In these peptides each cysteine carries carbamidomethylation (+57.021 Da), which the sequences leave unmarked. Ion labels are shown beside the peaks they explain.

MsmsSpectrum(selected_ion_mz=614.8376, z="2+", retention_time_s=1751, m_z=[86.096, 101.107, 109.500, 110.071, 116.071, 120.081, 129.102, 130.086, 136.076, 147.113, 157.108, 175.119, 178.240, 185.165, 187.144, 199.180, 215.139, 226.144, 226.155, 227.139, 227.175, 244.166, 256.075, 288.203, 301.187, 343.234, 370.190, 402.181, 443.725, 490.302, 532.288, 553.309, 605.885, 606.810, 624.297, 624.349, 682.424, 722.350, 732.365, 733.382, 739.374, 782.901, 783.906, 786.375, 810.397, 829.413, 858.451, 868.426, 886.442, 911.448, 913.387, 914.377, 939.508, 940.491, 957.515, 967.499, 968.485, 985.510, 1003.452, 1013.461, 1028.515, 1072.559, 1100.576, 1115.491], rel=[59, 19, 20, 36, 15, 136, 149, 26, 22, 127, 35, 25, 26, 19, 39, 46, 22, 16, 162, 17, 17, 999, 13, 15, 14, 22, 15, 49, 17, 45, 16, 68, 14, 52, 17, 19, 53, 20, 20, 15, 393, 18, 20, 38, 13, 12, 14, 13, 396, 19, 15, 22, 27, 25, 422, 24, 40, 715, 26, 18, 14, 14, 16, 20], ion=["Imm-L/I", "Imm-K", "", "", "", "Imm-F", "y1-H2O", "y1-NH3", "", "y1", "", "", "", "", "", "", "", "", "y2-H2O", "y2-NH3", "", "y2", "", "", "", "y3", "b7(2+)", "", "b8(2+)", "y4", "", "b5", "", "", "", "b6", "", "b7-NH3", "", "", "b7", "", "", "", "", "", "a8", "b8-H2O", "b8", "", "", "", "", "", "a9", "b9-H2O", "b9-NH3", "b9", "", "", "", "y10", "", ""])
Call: RPLADADFVPK (confidence 0.99)
PTMs: none
Chemical formula: C56H89N15O16
Monoisotopic mass: 1227.6612 Da
Mass error: -0.4 ppm
Backbone bonds with an ion: 7 of 10

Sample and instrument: In terms of species, the sample is from Prevotella intermedia ATCC 25611 = DSM 20706. Sample conditions: strain: ATCC 25611. Protein digestion was performed with trypsin. The measurements used Orbitrap Fusion Lumos as the mass spectrometer and HCD for fragmentation.